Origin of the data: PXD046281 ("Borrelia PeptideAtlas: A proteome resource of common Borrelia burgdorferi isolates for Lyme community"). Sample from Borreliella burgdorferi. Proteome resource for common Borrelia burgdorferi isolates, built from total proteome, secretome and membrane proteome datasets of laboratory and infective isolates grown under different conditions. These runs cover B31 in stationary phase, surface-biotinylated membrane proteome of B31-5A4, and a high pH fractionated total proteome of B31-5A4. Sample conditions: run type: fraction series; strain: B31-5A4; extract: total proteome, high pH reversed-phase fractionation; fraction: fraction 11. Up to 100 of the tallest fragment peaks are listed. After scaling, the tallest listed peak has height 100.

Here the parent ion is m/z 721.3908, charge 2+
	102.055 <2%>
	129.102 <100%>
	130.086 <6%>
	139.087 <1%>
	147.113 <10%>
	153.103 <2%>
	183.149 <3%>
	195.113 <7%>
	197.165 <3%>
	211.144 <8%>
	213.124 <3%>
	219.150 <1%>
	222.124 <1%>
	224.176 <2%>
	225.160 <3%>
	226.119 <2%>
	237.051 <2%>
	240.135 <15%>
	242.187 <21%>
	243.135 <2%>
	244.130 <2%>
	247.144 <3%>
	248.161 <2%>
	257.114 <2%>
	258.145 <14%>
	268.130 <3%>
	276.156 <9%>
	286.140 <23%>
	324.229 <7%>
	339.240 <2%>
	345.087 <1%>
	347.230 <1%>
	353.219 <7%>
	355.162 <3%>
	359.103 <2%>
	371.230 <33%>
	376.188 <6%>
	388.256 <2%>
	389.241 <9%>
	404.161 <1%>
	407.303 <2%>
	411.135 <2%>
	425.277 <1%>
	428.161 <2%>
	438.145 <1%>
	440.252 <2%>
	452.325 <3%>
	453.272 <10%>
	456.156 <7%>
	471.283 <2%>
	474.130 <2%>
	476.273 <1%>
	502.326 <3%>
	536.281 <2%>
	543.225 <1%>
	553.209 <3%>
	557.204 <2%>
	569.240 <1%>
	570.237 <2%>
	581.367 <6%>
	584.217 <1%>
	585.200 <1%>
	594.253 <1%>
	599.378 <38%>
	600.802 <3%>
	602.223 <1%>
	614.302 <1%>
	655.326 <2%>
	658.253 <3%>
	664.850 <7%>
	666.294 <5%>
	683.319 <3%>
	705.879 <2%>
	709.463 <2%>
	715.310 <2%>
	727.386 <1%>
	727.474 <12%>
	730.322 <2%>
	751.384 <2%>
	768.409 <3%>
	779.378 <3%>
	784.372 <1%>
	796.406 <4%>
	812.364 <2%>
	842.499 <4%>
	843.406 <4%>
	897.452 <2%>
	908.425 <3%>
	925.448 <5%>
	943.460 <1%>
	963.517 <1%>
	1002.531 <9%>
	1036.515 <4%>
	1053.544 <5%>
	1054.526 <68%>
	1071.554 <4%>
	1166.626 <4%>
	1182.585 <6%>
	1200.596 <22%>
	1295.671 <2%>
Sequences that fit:
  [Acetyl]-KSLNN[Deamidated]N[Deamidated]PIIEKK (0.70)
  [Acetyl]-KSLN[Deamidated]NN[Deamidated]PIIEKK (0.15)
  other (0.15)
Peaks accounted for (top candidate): y1-H2O = 129.102, y9-NH3 = 1054.526, b3 = 371.230, b2-H2O = 240.135, b2 = 258.145, y6 = 727.474, int. PIIE = 453.272, y1 = 147.113, b3-H2O = 353.219, int. PII = 324.229, y1-NH3 = 130.086, int. PIIEK = 581.367, y9-H2O = 1053.544, b8 = 925.448, y7 = 842.499, y9 = 1071.554, y10-H2O = 1166.626, b8-NH3 = 908.425, b7 = 812.364, a8 = 897.452, b6 = 715.310, y6-H2O = 709.463, immonium E = 102.055, b11 = 1295.671, y9(2+) = 536.281, a7 = 784.372